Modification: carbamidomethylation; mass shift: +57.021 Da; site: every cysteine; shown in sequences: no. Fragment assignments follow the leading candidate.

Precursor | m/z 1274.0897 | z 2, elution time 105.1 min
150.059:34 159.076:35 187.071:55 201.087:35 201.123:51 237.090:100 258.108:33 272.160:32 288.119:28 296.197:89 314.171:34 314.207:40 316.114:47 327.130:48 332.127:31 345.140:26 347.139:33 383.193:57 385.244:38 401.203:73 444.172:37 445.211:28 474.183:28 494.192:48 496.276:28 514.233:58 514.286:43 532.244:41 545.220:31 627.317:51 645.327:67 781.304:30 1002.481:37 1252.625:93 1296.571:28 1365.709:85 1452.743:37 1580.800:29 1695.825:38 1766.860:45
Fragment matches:
150.059  y1 +M
237.090  y2 +S
494.192  y5 +EGA
781.304  y8 +TGE
201.123  b2 +IS
314.207  b3 +L
385.244  b4 +A
514.286  b5 +E
645.327  b6 +M
1002.481  b9 +LED
1252.625  b11 +LH
1365.709  b12 +I
1452.743  b13 +S
1580.800  b14 +Q
1695.825  b15 +D
1766.860  b16 +A
347.139  y4-H2O
296.197  b3-H2O
496.276  b5-H2O
627.317  b6-H2O
159.076  internal TG
187.071  internal DA
201.087  internal AE
258.108  internal EGA
272.160  internal SLA
288.119  internal DAT
314.171  internal LAE
316.114  internal GEE
332.127  internal AEM
345.140  internal DATG
401.203  internal SLAE
445.211  internal LAEM
Hits:
#1 ISLAEMLEDLHISQDATGEEGASM	0.99
Modifications: none
Chemical formula: C105H171N27O42S2
Mass error: +5.2 ppm
Share of listed intensity explained: 82%
Cleavages seen: 15 of 23
Protein match: 60S ribosomal export protein NMD3 (NMD3, Q96D46)
Species: Homo sapiens
Measured neutral mass: 2546.165 Da
Residues whose order the peaks leave open: I1-S2, L7-D9, L10-H11, T17-E19, E20-A22

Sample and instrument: The biological material was derived from Homo sapiens. Sample details: material: bladder tissue; method: LC-MS/MS, Q Exactive HF. Fragmentation | HCD.